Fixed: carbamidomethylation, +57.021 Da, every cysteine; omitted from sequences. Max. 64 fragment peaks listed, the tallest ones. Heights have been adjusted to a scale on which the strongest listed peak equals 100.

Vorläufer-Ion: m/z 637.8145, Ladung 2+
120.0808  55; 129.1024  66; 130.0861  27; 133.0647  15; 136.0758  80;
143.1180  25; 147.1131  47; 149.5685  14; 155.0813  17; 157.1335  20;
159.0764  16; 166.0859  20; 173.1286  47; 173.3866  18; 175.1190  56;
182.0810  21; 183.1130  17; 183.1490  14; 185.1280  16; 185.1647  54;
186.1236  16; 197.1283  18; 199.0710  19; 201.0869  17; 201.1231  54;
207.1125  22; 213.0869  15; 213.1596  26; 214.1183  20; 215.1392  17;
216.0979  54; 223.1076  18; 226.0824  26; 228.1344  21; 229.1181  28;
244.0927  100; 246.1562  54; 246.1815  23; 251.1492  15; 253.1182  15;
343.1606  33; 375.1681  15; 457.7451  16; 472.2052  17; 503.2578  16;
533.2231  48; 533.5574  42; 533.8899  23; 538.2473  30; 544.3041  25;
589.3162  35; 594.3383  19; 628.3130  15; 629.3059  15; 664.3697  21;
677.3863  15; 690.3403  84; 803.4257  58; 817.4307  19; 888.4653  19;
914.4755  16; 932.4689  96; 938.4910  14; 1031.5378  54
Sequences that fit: {"NEVELSLEDAR": "confident"}
PTMs: none | Formula: C52H87N15O22 | Error: -0.4 ppm | Bonds covered: 6 of 10 | Observed mass: 1273.614 Da | Order not shown by the fragments: N1-E2, S6-D9
Assigned peaks: y1 175.1190 | a2 216.0979 | b2-H2O 226.0824 | b2 244.0927 | y2 246.1562 | b3 343.1606 | b4 472.2052 | precursor-NH3 2+ 629.3059 | y6 690.3403 | y7 803.4257 | y8 932.4689 | y9 1031.5378

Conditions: Label-free metaproteomics of stool microbes from healthy volunteers and ulcerative colitis patients, run in parallel with 16S rRNA sequencing, to find proteins differing between the groups. A subset of samples was also enriched with a biotinylated fluorophosphonate probe to profile active serine hydrolases. The sample: organism: human gut microbiota; material: fecal microbes (stool). Proteolytic enzyme: trypsin. Fragmentation: HCD; instrument: Orbitrap Fusion.